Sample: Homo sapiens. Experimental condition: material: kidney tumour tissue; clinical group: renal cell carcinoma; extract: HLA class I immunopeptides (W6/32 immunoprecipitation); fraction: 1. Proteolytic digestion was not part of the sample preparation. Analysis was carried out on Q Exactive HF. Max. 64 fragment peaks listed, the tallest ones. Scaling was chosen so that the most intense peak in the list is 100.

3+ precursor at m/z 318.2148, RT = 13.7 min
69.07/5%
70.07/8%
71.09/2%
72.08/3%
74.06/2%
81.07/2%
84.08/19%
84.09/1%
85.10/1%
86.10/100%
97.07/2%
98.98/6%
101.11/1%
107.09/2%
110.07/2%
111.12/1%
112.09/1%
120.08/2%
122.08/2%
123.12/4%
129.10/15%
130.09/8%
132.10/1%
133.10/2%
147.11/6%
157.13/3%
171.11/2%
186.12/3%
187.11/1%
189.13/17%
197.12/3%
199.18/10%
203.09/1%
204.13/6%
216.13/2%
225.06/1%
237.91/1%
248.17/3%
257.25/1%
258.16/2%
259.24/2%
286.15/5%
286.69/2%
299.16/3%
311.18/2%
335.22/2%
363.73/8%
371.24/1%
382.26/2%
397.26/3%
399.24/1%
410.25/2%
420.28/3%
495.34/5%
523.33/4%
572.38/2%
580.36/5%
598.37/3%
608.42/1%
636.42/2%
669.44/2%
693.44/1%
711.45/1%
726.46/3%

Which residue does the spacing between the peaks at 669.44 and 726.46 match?
The gap amounts to 57.02; the matching residue is glycine (G) at residue mass 57.02.

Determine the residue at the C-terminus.
K, lysine.

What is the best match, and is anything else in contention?
LLGPRVIGK 0.99

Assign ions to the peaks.
70.07 = imm P | 72.08 = imm V | 74.06 = y1^2+ | 84.08 = imm K-NH3 | 86.10 = imm L/I | 101.11 = imm K | 112.09 = imm R-NH3 | 129.10 = y1-H2O | 130.09 = y1-NH3 | 147.11 = y1 | 171.11 = internal-LG | 186.12 = y2-H2O | 187.11 = y2-NH3 | 199.18 = a2 | 204.13 = y2 | 311.18 = internal-GPR | 335.22 = y6^2+ | 363.73 = y7^2+ | 410.25 = internal-GPRV | 420.28 = y8^2+ | 523.33 = internal-PRVIG | 608.42 = a6 | 636.42 = b6 | 669.44 = y6 | 726.46 = y7

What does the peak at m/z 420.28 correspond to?
Peak at m/z 420.28, assigned y8^2+: the last 8 residues (LGPRVIGK), charge 2+.

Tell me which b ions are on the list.
b6.